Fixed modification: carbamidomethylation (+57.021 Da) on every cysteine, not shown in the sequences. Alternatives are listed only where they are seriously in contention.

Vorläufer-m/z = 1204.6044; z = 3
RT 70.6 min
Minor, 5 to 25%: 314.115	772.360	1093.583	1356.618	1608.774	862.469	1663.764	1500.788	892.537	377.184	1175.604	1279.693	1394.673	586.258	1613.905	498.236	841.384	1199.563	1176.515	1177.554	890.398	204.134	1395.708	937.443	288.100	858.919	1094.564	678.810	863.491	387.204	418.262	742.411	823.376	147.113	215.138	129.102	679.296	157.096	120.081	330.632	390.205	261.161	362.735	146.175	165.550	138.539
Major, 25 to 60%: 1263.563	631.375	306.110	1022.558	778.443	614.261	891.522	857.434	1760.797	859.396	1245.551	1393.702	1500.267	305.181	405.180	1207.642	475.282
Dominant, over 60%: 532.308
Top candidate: ASM[+15.9949]VPSTYHSVSPPGYTILDVDANAMLFVGGLTGK 0.90
Elemental formula: C161H251N39O51S2; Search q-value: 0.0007; Protein: Laminin subunit alpha-2 (Lama2, Q60675); Organism: Mus musculus; Order not shown by the fragments: A1-M3, P5-V11, P13-V21, D22-A23
Identified fragments:
120.081: imm F
129.102: y1-H2O
147.113: y1
157.096: internal VG
204.134: y2
215.138: internal TI
261.161: internal LF
288.100: b3-H2O
305.181: y3
306.110: b3
377.184: a4
405.180: b4
418.262: y4
475.282: y5
532.308: y6
586.258: internal PSTYH
631.375: y7
778.443: y8
891.522: y9
937.443: b18-H2O²⁺
1022.558: y10
1093.583: y11
1176.515: b11
1199.563: b12-CH4SO
1207.642: y12
1245.551: b12-H2O
1263.563: b12
1393.702: y14
1760.797: b17-H2O

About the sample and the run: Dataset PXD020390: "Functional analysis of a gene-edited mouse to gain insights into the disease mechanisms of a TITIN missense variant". The biological material was derived from Mus musculus. Heart proteins fractionated into myofilament and cytoplasmic fractions; digestion on S-Trap 96-well plates following the manufacturer's protocol; LC-MS/MS on a Q Exactive. Conditions of this sample: material: heart. Digest: trypsin. The instrument used was Q Exactive.